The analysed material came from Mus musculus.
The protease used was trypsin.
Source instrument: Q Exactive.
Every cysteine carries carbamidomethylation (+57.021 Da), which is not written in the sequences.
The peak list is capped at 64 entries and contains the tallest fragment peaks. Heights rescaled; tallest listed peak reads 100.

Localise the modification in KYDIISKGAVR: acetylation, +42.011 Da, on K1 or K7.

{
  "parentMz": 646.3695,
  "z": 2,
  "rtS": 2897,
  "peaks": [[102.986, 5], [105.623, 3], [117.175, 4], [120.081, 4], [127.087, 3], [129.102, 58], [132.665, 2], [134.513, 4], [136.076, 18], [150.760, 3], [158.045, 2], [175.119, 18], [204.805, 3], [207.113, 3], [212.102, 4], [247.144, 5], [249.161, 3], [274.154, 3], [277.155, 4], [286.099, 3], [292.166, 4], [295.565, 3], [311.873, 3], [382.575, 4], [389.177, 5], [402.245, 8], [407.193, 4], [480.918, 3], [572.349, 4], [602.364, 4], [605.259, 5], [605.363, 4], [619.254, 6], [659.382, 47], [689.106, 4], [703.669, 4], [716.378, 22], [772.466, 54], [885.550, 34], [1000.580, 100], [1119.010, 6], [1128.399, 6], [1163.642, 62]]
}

The site of modification is K7; the peptide is KYDIISK(ac)GAVR. Modification at K7 explains y7 at 772.466, y9 at 1000.580 and y10 at 1163.642; modification at K1 does not.

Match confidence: 0.99
Labelled peaks: 175.119 (y1); 402.245 (y4); 572.349 (y5); 659.382 (y6); 772.466 (y7); 885.550 (y8); 1000.580 (y9); 1163.642 (y10); 292.166 (b2); 407.193 (b3); 274.154 (b2-H2O); 389.177 (b3-H2O); 136.076 (immonium Y)